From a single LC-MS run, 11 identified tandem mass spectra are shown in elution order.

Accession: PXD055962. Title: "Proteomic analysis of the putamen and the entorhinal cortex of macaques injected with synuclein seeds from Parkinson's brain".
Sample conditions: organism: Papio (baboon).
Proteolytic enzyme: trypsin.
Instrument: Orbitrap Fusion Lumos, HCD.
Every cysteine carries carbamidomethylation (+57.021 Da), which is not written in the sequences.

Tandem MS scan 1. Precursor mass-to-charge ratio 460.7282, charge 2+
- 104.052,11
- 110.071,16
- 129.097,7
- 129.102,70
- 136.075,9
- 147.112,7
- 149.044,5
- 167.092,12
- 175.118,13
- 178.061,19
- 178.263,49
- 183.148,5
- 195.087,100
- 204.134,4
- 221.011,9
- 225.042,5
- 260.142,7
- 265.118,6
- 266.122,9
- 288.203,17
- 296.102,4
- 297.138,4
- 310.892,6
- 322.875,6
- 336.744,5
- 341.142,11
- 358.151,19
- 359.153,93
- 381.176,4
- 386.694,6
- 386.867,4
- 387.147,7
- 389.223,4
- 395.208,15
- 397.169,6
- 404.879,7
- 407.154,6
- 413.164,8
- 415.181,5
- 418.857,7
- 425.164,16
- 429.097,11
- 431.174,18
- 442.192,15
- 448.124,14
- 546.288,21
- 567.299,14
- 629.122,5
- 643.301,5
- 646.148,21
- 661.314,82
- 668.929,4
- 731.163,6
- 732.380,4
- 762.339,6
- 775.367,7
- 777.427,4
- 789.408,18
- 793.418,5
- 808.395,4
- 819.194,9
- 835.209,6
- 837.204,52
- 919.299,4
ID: MKDEELR, probability 0.99
Backbone bonds with an ion: 5 of 6 | Stretches of unproven order: none
Annotation:
immonium M	104.05
y1	175.12
b2	260.14
y2	288.20
y6-NH3^2+	386.69
y6^2+	395.21
y4	546.29
y5-H2O	643.30
y5	661.31
y6	789.41

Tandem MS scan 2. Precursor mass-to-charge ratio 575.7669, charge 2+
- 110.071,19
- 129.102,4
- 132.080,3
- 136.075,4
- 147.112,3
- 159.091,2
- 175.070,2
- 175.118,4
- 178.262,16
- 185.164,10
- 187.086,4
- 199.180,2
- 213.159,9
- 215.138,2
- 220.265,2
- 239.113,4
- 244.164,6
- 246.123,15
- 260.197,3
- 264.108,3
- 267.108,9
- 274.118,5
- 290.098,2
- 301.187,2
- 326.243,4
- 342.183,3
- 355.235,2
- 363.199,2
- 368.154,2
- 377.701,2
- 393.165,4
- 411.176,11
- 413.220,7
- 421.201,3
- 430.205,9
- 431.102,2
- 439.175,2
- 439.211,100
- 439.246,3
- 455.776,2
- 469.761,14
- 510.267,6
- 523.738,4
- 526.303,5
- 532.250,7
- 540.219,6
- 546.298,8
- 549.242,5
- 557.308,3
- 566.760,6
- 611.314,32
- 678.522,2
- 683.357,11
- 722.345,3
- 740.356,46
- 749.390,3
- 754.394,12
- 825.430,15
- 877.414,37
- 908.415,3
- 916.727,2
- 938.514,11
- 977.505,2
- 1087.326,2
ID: SWHETFTSR, probability 0.99
Backbone bonds with an ion: 7 of 8 | Stretches of unproven order: T7-S8
Annotation:
immonium H	110.07
immonium W	159.09
y1	175.12
int HE-CO	239.11
a2	246.12
int HE	267.11
b2	274.12
y3	363.20
int HET	368.15
b3-H2O	393.17
b3	411.18
y7-H2O^2+	430.21
y7^2+	439.21
y4	510.27
y8-NH3^2+	523.74
y8^2+	532.25
b4	540.22
p-H2O^2+	566.76
y5	611.31
y6-H2O	722.35
y6	740.36
y7	877.41
Looks chimeric with: VLIAAHGNSLR [z=2] - b2 213.16, b3 326.24, y5 546.30, y6 683.36, y7 754.39, y8 825.43, y9 938.51

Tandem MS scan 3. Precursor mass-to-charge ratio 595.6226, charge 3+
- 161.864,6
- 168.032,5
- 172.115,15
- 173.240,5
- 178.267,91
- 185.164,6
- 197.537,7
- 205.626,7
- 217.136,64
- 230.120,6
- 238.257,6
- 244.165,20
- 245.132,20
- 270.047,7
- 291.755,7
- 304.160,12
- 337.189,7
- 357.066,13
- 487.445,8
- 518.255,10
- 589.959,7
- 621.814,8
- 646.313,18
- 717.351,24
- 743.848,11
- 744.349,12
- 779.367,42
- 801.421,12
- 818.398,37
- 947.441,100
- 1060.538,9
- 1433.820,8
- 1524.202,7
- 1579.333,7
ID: GAVAEDGDELKTEPEPK, probability 0.90
Backbone bonds with an ion: 4 of 16 | Stretches of unproven order: G1-V3, E5-D6, G7-E15, P16-K17
Annotation:
y2	244.17
y11^2+	621.81
y13^2+	743.85
y13^2+ isotope	744.35
y14^2+	779.37
Looks chimeric with: MIETAQVDER [z=2] - b2 245.13, y2 304.16, y4 518.26, y5 646.31, y6 717.35, y7 818.40, y8 947.44

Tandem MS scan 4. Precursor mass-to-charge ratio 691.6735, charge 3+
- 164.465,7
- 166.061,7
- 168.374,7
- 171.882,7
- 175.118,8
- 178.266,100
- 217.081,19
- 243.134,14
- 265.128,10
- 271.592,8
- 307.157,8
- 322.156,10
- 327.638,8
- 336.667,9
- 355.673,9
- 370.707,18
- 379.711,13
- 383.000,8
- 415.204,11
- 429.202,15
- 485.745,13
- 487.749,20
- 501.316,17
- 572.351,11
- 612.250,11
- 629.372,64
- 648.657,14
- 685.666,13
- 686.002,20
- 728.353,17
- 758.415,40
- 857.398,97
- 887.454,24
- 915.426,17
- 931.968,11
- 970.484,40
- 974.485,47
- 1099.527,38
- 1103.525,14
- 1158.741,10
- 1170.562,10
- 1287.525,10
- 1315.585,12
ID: ERAEELELESEEGATRPK, probability 0.99
Backbone bonds with an ion: 11 of 17 | Stretches of unproven order: R2-L6, T15-R16, P17-K18
Annotation:
int ES	217.08
int EL	243.13
b6-H2O^2+	355.67
y7-H2O^2+	370.71
y7^2+	379.71
b7^2+	429.20
b8^2+	485.75
y9^2+	487.75
y4	501.32
y5	572.35
y6	629.37
y17^3+	648.66
p-H2O^3+	685.67
p-NH3^3+	686.00
b6	728.35
y7	758.42
b7	857.40
y8	887.45
b16^2+	915.43
b8	970.48
y9	974.49
b9	1099.53
y10	1103.53
b11	1315.59

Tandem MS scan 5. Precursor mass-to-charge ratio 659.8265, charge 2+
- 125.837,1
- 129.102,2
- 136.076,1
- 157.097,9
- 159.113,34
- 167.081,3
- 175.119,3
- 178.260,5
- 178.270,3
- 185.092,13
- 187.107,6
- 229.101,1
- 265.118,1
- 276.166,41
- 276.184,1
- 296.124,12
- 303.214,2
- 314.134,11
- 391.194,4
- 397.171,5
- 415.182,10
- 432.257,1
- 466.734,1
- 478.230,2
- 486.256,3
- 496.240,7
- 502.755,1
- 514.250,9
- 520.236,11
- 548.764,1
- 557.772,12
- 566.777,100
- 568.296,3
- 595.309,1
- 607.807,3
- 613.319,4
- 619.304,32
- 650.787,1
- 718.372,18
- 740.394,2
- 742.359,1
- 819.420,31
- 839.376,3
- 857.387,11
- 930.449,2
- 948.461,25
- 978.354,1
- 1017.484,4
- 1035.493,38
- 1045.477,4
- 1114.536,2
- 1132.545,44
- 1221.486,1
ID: SVPSETVVEDTR, probability 0.99
Backbone bonds with an ion: 10 of 11 | Stretches of unproven order: S1-V2
Annotation:
int PS-CO	157.10
a2	159.11
int PS-H2O	167.08
y1	175.12
int PS	185.09
b2	187.11
y2	276.17
int PSE-H2O	296.12
int PSE	314.13
y3	391.19
int PSET	415.18
int PSETV	514.25
y4	520.24
y10-H2O^2+	557.77
y10^2+	566.78
int PSETVV	613.32
y5	619.30
y6	718.37
y7	819.42
y8-H2O	930.45
y8	948.46
y9-H2O	1017.48
y9	1035.49
y10-H2O	1114.54
y10	1132.55

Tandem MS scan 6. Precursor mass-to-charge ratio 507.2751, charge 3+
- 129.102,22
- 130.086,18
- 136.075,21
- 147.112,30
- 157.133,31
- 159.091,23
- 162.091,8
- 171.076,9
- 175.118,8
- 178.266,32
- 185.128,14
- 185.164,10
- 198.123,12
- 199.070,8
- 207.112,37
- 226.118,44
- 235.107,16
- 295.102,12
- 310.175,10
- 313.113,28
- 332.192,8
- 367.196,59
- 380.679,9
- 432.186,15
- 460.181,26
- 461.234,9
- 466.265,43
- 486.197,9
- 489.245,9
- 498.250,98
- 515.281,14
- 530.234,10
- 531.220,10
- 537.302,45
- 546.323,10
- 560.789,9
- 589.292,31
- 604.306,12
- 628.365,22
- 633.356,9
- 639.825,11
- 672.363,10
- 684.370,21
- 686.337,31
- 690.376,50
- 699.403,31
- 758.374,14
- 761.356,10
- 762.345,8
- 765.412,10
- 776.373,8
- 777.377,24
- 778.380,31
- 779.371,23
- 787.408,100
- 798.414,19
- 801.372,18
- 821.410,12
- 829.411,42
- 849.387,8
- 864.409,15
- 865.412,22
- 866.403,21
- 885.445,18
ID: KSEIGIAMGSGTAVAK, probability 0.90
Backbone bonds with an ion: 7 of 15 | Stretches of unproven order: K1-G5, G11-A15
Annotation:
y1-H2O	129.10
y1-NH3	130.09
y1	147.11
b2-H2O	198.12
b5-NH3	498.25
b5	515.28
y6	546.32
b6	628.37
y7	633.36
y8-H2O	672.36
y8	690.38
b7	699.40
y9	821.41

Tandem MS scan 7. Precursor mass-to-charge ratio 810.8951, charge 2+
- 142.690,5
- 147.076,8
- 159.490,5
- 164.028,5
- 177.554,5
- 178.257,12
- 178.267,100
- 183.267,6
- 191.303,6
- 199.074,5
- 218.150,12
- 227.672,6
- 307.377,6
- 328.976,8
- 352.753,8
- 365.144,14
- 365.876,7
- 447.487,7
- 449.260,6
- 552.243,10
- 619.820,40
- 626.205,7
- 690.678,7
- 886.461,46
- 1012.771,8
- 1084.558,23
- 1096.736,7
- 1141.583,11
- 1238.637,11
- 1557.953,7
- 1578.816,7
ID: (pyro)-QPSSPGPTPQNLSEAK, probability 0.90
Backbone bonds with an ion: 5 of 15 | Stretches of unproven order: Q1-S4, P7-T8, P9-E14, A15-K16
Annotation:
y2	218.15
b4-H2O	365.14
y12^2+	619.82
y8	886.46
y10	1084.56
y11	1141.58
y12	1238.64

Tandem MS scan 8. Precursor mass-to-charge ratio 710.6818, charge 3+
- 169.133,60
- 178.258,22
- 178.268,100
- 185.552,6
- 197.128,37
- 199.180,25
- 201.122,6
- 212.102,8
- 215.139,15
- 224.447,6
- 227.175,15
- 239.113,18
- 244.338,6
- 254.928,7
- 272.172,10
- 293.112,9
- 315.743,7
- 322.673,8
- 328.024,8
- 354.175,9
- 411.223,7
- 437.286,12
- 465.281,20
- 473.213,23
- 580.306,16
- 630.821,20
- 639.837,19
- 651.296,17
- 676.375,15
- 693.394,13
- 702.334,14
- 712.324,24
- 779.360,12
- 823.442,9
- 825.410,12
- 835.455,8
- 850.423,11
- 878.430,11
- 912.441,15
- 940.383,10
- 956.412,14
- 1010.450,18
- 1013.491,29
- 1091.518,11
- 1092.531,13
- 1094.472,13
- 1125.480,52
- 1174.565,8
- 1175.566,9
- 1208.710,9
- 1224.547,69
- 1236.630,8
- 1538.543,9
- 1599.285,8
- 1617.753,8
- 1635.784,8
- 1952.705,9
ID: YESSALPAGQLTSLSEYASR, probability 0.90
Backbone bonds with an ion: 6 of 19 | Stretches of unproven order: Y1-E2, S3-L6, P7-L11, S15-R20
Annotation:
b2	293.11
b6	651.30
y6	712.32
y7	825.41
y8	912.44
y9	1013.49
y11-H2O	1236.63
b16-NH3	1617.75

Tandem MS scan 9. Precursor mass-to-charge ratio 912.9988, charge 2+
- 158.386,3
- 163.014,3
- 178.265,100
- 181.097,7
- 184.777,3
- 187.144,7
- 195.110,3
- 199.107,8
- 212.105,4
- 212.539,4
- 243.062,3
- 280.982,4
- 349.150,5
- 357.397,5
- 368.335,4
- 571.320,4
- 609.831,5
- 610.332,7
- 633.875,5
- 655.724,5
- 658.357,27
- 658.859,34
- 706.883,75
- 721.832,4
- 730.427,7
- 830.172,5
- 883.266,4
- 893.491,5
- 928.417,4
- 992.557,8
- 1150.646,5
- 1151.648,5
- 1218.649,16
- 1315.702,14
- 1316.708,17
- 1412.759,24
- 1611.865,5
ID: TLPTPPPEVYPTMLLR, probability 0.90
Backbone bonds with an ion: 6 of 15 | Stretches of unproven order: T1-T4, P7-E8, P11-R16
Annotation:
int PT-H2O	181.10
a2	187.14
int PP	195.11
int PT	199.11
y10^2+	609.83
y10^2+ isotope	610.33
y11^2+	658.36
y11^2+ isotope	658.86
y12^2+	706.88
y6	730.43
y7	893.49
y8	992.56
y10	1218.65
y11	1315.70
y11 isotope	1316.71
y12	1412.76

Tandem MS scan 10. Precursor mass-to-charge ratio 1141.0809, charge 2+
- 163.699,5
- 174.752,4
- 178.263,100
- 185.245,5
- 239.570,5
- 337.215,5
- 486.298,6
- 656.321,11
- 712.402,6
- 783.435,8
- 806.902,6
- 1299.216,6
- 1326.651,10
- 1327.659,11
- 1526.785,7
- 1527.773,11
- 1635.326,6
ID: DPSSAVVVTVGDELEAPEPITR, probability 0.90
Backbone bonds with an ion: 6 of 21 | Stretches of unproven order: D1-V7, T9-V10, G11-E15, P17-E18, P19-R22
Annotation:
y4	486.30
b7	656.32
y6	712.40
y7	783.44
y12	1326.65
y12 isotope	1327.66
y14	1526.79

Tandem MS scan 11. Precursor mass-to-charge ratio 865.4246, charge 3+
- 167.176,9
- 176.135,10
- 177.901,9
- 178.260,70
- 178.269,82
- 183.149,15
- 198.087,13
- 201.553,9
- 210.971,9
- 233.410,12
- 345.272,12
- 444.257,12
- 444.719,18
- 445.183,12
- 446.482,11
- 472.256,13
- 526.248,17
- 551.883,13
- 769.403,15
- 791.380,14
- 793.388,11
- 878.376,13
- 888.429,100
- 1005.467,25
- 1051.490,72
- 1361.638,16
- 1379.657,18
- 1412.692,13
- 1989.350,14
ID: GFGPIFEEQPINTIYPEESLEGK, probability 0.90
Backbone bonds with an ion: 6 of 22 | Stretches of unproven order: G1-I5, F6-Q9, P10-I11, N12-I14, E17-K23
Annotation:
a5	444.26
y8^2+	444.72
b5	472.26
y9^2+	526.25
y7	791.38
y8	888.43
b9	1005.47
y9	1051.49
y12-H2O	1361.64
y12	1379.66
b13-H2O	1412.69